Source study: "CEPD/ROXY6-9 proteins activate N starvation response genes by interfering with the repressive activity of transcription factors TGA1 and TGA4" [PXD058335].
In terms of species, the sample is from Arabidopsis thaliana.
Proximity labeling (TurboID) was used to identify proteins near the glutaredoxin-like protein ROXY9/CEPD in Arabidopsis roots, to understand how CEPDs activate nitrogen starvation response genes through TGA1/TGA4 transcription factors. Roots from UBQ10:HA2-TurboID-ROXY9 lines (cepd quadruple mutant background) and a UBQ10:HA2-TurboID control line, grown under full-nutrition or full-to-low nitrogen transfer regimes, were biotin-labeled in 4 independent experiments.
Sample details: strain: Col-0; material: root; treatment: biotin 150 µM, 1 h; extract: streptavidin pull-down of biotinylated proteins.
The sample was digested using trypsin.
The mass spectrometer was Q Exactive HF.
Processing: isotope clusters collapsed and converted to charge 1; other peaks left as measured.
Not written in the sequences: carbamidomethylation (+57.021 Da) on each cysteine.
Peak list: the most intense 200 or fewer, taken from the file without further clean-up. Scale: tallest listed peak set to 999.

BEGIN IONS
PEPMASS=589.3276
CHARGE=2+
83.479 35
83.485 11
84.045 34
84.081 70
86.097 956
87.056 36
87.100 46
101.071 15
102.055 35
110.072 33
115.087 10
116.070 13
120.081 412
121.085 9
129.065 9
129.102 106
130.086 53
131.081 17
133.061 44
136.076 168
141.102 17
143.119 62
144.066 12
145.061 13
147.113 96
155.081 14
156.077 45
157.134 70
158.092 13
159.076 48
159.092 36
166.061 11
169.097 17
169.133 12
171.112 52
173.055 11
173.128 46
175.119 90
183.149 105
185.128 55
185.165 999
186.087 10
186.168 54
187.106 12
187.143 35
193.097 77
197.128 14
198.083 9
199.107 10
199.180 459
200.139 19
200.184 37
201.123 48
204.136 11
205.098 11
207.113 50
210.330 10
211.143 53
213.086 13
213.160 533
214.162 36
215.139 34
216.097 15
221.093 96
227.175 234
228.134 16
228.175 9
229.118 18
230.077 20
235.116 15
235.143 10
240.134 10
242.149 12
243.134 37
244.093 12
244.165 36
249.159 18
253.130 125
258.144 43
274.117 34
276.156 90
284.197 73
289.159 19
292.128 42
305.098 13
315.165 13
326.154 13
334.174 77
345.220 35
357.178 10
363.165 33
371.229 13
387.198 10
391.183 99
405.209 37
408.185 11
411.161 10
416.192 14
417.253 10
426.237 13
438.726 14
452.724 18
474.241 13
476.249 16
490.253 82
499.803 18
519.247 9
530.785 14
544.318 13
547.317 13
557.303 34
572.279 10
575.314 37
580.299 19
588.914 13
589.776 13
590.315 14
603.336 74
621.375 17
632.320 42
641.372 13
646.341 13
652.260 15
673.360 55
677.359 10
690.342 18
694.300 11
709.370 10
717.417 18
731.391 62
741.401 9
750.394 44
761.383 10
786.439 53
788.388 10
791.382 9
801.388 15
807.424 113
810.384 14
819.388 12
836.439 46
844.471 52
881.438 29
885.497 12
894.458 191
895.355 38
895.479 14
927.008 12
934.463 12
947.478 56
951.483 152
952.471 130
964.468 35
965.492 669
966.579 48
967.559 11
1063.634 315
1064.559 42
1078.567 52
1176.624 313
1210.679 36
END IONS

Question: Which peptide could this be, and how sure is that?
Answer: VLASGFLVDEK (prob. 99%)

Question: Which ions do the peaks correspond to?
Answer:
immonium E-H2O: 84.045
immonium K-NH3: 84.081
immonium L/I: 86.097
immonium L/I+i: 87.100
immonium E: 102.055
immonium F: 120.081
immonium F+i: 121.085
y1-H2O: 129.102
y1-NH3: 130.086
internal AS-CO: 131.081
internal SG: 145.061
y1: 147.113
internal LA-CO: 157.134
internal AS: 159.076
internal LA: 185.128
a2: 185.165
a2+i: 186.168
internal GF: 205.098
b2: 213.160
b2+i: 214.162
internal ASG: 216.097
y2-H2O: 258.144
internal SGF-H2O: 274.117
y2: 276.156
b3: 284.197
internal SGF: 292.128
internal ASGF: 363.165
b4: 371.229
y3: 391.183
internal GFLV: 417.253
y8-H2O^2: 438.726
y9-H2O^2: 474.241
y4: 490.253
y10-H2O^2: 530.785
b6-H2O: 557.303
b6: 575.314
y5: 603.336
y6: 750.394
y7: 807.424
y8: 894.458
y9-H2O: 947.478
y9: 965.492
y10: 1078.567

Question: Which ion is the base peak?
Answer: That's a2 at m/z 185.165, in other words the first 2 residues (VL), charge 1+, minus CO.

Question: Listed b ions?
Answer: b2, b3, b4 and b6.